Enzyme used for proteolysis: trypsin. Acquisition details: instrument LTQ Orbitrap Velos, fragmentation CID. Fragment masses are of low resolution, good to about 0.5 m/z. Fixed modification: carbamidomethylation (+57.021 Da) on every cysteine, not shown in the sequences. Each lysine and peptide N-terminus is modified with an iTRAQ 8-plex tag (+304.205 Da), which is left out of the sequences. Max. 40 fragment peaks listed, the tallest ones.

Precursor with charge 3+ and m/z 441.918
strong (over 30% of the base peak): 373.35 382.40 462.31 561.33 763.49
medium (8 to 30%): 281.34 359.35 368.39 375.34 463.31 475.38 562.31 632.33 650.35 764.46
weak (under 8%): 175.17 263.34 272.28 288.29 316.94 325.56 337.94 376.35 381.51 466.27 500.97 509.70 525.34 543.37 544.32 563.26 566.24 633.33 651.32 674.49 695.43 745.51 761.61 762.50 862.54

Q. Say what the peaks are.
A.
mz,ion
175.17,y1
272.28,y5-H2O++
281.34,y5++
288.29,y2
337.94,y6++
373.35,b4-H2O++
375.34,y3
376.35,y3 13C
381.51,y7++
382.40,b4++
462.31,y4
463.31,y4 13C
466.27,b6-H2O++
475.38,b6++
509.70,b7-H2O++
543.37,y5-H2O
544.32,y5-H2O 13C
561.33,y5
562.31,y5 13C
632.33,b3-H2O
633.33,b3-H2O 13C
650.35,b3
651.32,b3 13C
674.49,y6
745.51,b4-H2O
763.49,b4
764.46,b4 13C
862.54,b5

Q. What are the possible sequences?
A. EESIVSSLR 0.99

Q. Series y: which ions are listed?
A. y1, y2, y3, y4, y5, y6 and y7.